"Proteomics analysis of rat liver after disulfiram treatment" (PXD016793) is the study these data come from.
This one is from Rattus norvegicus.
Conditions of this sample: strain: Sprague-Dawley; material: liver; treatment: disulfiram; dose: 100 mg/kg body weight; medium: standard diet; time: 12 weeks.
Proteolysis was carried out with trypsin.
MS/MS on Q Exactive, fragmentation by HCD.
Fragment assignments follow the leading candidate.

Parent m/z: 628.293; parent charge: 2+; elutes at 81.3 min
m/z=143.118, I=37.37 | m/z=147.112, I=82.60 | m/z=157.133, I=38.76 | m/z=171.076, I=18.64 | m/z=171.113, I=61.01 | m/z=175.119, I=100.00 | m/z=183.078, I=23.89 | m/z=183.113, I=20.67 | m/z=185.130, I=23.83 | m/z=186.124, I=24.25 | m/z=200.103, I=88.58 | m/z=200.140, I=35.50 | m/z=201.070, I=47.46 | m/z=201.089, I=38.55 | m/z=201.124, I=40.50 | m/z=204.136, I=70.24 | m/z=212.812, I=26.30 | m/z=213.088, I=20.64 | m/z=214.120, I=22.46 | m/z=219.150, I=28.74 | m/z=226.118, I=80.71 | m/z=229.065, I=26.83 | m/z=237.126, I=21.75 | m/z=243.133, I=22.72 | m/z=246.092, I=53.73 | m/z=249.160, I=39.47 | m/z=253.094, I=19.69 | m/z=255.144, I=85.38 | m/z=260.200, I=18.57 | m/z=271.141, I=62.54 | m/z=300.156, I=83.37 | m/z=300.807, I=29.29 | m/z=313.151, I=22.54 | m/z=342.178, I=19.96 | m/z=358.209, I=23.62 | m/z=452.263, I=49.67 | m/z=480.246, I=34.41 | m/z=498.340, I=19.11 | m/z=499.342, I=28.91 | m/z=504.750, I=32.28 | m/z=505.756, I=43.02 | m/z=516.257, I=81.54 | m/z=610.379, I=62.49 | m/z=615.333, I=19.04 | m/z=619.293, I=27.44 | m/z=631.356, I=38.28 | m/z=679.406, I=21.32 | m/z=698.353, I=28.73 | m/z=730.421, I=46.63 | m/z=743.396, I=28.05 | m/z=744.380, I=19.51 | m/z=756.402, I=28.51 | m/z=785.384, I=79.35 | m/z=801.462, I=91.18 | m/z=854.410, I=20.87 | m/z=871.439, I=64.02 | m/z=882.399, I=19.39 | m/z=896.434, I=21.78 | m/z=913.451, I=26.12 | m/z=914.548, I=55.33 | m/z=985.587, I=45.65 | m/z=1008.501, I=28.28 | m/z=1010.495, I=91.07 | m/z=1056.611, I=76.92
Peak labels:
  147.11 y1 +K
  204.14 y2 +G
  480.25 y4 +FQ(+0.98)
  698.35 y6 +AF
  785.38 y7 +S
  913.45 y8 +Q
  1010.50 y9 +P
  505.76 y9(2+)
  246.09 b2 +MN
  186.12 y2-H2O
  229.07 b2-NH3
  619.29 p-H2O(2+)
  313.15 internal PQS
Proposed sequence: MNPQSAFFQ(+0.98)GK
How sure: 0.98
Modified residues: deamidation on Q9
Molecular formula: C56H82N14O17S
Calculated mass: 1254.5703 Da
Bond coverage: 7 of 10
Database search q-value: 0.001
Precursor neutral mass: 1254.571 Da
Residues whose order the peaks leave open: M1-N2, A6-F7, F8-Q9